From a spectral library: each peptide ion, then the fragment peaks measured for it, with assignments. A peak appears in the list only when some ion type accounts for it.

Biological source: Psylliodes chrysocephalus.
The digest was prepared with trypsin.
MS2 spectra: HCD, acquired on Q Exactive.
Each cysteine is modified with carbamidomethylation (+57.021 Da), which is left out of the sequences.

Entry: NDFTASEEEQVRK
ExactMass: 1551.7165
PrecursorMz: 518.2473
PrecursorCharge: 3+
peakList:
  - [120.08, 97, "Imm-F"]
  - [129.10, 49, "y1-H2O"]
  - [130.09, 17, "y1-NH3"]
  - [145.10, 27, "internal TA-CO"]
  - [147.11, 22, "y1"]
  - [173.09, 21, "internal TA"]
  - [200.14, 65, "internal QV-CO"]
  - [202.08, 61, "a2"]
  - [228.13, 22, "internal QV"]
  - [230.08, 72, "b2"]
  - [303.21, 23, "y2"]
  - [377.14, 21, "b3"]
  - [502.75, 81, "y8^2"]
  - [530.34, 26, "y4"]
  - [538.27, 100, "y9^2"]
  - [579.79, 29, "y10-H2O^2"]
  - [588.80, 98, "y10^2"]
  - [659.38, 28, "y5"]
  - [662.33, 54, "y11^2"]
  - [719.84, 20, "y12^2"]
  - [788.43, 39, "y6"]
  - [917.46, 22, "y7"]
  - [1004.50, 44, "y8"]
  - [1075.53, 26, "y9"]
ID confidence: 99%

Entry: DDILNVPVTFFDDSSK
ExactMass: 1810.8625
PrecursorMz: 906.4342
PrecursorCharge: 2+
peakList:
  - [228.13, 12, "internal LN"]
  - [231.06, 8, "b2"]
  - [316.15, 8, "a3"]
  - [344.15, 44, "b3"]
  - [457.23, 14, "b4"]
  - [551.23, 6, "y5"]
  - [554.24, 6, "b5-NH3"]
  - [571.27, 10, "b5"]
  - [653.32, 6, "b6-NH3"]
  - [670.34, 19, "b6"]
  - [698.30, 10, "y6"]
  - [845.37, 8, "y7"]
  - [946.42, 12, "y8"]
  - [1124.53, 6, "y10-H2O"]
  - [1142.54, 100, "y10"]
  - [1241.60, 12, "y11"]
  - [1355.65, 13, "y12"]
ID confidence: 90%